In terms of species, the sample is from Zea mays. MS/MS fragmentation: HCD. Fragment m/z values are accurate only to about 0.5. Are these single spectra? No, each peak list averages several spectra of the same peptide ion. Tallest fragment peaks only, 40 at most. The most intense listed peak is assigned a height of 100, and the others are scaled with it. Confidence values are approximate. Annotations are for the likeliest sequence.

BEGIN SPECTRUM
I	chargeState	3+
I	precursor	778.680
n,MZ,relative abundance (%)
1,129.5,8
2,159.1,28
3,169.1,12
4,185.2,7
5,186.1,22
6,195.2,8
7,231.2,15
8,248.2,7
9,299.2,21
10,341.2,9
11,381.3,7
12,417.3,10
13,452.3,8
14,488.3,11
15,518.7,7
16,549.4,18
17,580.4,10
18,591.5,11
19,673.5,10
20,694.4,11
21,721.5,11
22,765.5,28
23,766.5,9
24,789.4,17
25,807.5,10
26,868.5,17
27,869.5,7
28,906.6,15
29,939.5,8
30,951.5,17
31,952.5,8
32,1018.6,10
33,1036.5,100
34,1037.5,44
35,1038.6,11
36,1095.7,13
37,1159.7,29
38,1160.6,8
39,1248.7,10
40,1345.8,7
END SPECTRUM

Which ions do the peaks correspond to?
{"y2 +TK": 248.2, "y4 +WD": 549.4, "y6 +GD": 721.5, "y7 +F": 868.5, "y8 +A": 939.5, "y9 +P": 1036.5, "y9(2+)": 518.7, "b2 +GH": 195.2, "b4 +DA": 381.3, "b5 +A": 452.3, "b7 +GA": 580.4, "b8 +N": 694.4, "b9 +A": 765.5, "b10 +W": 951.5, "b16(2+)": 807.5, "y2-NH3": 231.2, "y9-H2O": 1018.6, "b12-H2O(2+)": 591.5, "W immonium": 159.1, "b9+i": 766.5, "y7+i": 869.5, "b10+i": 952.5, "y9+i": 1037.5}

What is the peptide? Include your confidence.
1. GHDAAGANAWM(+15.99)TVPAFGDWDTK 0.98

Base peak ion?
m/z 1036.5 is due to y9, that is, the last 9 residues (PAFGDWDTK), charge 1+.

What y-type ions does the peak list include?
y2, y4, y6, y7, y8 and y9.

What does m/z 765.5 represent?
m/z 765.5: b9, the first 9 residues (GHDAAGANA), charge 1+.